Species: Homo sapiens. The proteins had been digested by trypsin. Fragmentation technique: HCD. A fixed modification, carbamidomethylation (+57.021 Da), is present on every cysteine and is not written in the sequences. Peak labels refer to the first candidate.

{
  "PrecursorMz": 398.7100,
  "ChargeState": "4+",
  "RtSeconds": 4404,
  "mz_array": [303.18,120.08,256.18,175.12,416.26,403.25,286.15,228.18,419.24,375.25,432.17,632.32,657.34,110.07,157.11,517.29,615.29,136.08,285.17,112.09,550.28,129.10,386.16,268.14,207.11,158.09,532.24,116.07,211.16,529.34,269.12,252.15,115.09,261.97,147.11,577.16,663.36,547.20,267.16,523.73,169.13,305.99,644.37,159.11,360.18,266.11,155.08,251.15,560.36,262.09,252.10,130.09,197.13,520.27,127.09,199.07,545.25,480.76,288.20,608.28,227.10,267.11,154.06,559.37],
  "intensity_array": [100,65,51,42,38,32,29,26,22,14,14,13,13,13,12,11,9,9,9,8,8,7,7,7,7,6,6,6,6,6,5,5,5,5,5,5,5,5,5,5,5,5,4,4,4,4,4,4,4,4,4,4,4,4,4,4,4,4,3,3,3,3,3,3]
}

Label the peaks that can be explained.
112.09 (Imm-R-NH3), 120.08 (Imm-F), 157.11 (y1-H2O), 158.09 (y1-NH3), 175.12 (y1), 228.18 (a2), 256.18 (b2), 285.17 (y2-H2O), 286.15 (y2-NH3), 303.18 (y2), 375.25 (a3), 403.25 (b3), 416.26 (y3), 432.17 (internal DCR), 480.76 (y7 2+), 517.29 (b4), 523.73 (b8-NH3 2+), 529.34 (y4), 532.24 (b8 2+), 545.25 (internal CRDI), 547.20 (internal DCRD), 615.29 (b5-NH3), 632.32 (b5), 644.37 (y5)

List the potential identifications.
RVFNDCRDIIQR (0.99)

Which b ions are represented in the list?
b2, b3, b4, b5 and b8.

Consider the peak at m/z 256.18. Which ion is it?
The ion observed at m/z 256.18 is b2. It represents the first 2 residues (RV), charge 1+.

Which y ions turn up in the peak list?
y1, y2, y3, y4, y5 and y7.

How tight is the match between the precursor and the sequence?
That is an error of +3.8 ppm, since the calculated m/z is 398.7085.